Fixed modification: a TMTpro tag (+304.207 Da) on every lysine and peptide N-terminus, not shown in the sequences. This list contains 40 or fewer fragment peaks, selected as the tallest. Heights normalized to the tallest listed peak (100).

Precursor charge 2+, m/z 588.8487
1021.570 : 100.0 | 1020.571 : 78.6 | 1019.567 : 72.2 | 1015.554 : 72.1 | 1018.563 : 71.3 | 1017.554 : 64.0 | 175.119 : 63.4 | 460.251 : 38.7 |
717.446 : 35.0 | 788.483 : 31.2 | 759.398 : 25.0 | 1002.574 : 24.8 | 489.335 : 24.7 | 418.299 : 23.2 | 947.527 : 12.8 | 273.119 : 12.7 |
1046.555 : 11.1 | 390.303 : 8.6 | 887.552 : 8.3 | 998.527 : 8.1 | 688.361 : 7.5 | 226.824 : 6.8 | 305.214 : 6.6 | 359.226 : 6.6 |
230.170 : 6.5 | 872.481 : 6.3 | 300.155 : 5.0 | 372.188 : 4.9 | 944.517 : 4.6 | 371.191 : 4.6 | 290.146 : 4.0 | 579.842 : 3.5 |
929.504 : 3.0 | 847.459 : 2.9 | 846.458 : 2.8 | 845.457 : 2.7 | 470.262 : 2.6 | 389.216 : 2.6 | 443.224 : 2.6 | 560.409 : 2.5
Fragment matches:
175.119  y1
273.119  y2-NH3
290.146  y2
300.155  internal AVE
305.214  intact tag
371.191  internal AVEA
372.188  y3-NH3
389.216  y3
390.303  a1
418.299  b1
443.224  y4-NH3
460.251  y4
489.335  b2
560.409  a3
579.842  precursor-H2O++
688.361  y6
717.446  b4
759.398  y7
788.483  b5
887.552  b6
1002.574  b7
Plausible peptides:
  LAVEAVDR [0.99]
Modified residues: only the fixed ones | Monoisotopic mass: 1175.6835 Da | Mass error: -0.5 ppm | Source protein: 2-methylcitrate dehydratase (Bd2500, Q6MKA6) | Taxon: Bdellovibrio bacteriovorus | Observed mass: 1175.683 Da | Residues the ladder does not order: V3-E4

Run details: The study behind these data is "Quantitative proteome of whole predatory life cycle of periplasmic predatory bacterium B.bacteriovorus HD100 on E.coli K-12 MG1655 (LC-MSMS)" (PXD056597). Sampled organism(s): Bdellovibrio bacteriovorus HD100. Recorded for this sample: strain: HD100 and K-12 MG1655; material: cell pellet; genotype: wild type; medium: Ca/HEPES buffer. Digestion: trypsin. The instrument was Orbitrap Fusion Lumos.